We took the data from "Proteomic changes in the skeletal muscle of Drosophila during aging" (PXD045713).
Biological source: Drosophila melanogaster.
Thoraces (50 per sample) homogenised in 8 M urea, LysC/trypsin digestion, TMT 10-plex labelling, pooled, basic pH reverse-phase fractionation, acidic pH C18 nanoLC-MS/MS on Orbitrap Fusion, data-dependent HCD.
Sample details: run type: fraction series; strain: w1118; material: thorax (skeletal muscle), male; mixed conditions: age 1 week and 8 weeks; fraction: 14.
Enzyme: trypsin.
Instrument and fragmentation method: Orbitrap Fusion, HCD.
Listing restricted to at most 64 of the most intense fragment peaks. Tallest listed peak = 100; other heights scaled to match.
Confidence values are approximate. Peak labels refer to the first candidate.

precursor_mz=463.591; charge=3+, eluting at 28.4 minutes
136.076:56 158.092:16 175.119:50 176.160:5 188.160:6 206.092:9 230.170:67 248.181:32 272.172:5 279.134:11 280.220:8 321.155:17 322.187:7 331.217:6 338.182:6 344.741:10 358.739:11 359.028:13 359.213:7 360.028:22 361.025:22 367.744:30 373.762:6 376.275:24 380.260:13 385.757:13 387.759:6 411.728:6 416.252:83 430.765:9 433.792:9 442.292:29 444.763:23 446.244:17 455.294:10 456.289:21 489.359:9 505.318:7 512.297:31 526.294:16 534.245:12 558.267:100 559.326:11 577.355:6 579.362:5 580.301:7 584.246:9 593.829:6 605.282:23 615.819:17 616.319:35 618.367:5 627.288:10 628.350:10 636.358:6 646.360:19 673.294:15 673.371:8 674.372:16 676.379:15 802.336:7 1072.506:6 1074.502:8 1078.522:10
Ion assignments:
y(1): 175.119
y(2): 338.182
y(4): 558.267
y(5): 673.294
y(6): 802.336
b(2)^2: 358.739
b(3)^2: 416.252
b(4)^2: 444.763
b(5)^2: 526.294
y(1)-NH3: 158.092
y(2)-NH3: 321.155
imm Y: 136.076
intact tag: 230.170
Suggested sequence: (+229.16)-K(+229.16)EDGYYR
Confidence: firm, 99%
Close rivals: none
Chemical formula: C57[13C]8H99N13[15N]2O18 | Explained intensity: 42% | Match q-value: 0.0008 | Organism: Drosophila melanogaster | Neutral mass: 1387.751 Da | Residues the ladder does not order: none